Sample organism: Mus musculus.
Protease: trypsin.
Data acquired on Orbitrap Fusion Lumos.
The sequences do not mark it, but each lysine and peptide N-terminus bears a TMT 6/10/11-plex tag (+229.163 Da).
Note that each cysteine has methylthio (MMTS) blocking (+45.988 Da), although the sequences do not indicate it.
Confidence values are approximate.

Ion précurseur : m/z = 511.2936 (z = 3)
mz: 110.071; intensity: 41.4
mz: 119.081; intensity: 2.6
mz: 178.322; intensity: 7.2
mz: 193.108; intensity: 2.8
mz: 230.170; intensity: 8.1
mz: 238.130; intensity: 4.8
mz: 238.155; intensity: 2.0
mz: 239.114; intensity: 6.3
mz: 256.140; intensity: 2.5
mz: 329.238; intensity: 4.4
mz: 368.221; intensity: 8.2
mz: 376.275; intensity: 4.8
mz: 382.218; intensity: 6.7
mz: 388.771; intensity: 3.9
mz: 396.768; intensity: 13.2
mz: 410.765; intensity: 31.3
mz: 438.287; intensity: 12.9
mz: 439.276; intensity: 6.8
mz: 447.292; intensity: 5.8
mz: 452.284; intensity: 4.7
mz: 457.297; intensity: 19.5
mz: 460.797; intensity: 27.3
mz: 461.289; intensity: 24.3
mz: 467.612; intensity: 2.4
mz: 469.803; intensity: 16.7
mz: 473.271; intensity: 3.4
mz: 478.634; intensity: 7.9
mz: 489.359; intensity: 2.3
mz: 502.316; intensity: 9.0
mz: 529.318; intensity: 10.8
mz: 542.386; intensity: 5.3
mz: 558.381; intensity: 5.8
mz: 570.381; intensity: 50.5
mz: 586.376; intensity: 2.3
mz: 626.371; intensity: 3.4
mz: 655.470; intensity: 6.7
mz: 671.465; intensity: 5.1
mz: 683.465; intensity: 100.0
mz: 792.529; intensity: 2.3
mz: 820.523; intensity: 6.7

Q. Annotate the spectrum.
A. 376.275: y1 +K | 489.359: y2 +L | 529.318: b3 +LEG | 626.371: b4 +P | 382.218: b5²⁺ +H | 558.381: y3-H3PO4 | 671.465: y4-H3PO4 | 473.271: b7-H3PO4²⁺ | 478.634: prec-H3PO4³⁺ | 110.071: immonium H | 230.170: cleaved tag

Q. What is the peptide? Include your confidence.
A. LEGPHLS(+79.97)LK, 99%

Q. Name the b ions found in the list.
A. b3, b4 and b5.

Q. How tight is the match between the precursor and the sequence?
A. Using the theoretical m/z of 511.2932, one obtains an error of +0.8 ppm.

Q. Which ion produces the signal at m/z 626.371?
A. Identity of m/z 626.371: b4 - the first 4 residues (LEGP), charge 1+.